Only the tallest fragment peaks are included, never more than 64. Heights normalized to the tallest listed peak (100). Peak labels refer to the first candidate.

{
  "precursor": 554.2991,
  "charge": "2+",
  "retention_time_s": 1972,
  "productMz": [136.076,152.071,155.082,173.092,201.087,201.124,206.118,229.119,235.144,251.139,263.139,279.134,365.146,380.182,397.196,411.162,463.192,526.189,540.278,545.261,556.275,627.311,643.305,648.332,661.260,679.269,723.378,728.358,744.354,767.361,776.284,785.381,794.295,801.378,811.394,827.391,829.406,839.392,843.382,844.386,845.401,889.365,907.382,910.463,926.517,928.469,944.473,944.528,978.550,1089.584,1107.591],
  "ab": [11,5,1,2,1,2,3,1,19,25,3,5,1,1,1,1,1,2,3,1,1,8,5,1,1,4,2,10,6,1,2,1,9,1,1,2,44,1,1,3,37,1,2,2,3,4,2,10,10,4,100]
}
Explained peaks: [(1107.591, "parent"), (136.076, "imm. Y"), (978.550, "y9"), (926.517, "b9"), (723.378, "y7"), (201.124, "a2"), (229.119, "b2")]
Best match: EVRGGGLTRY (prob. 90%)
Modifications: none
Calculated monoisotopic mass: 1106.5833 Da
Intensity explained: 35%
Bonds covered: 4 of 9
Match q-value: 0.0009
Organism: Homo sapiens
Neutral mass: 1106.584 Da
Likely interfering peptide: EAIDSEGHSY (2+), giving b2 201.087, y4 463.192, y6 679.269, y7 794.295, y8 907.382

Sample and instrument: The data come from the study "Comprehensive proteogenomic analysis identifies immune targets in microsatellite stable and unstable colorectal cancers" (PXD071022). Species: Homo sapiens. Recorded for this sample: material: primary tumor tissue (large intestine); clinical group: colorectal adenocarcinoma; extract: HLA class I peptides (W6/32 immunoprecipitation). Digestion protocol: none (no protease). Spectrometer: Orbitrap Ascend.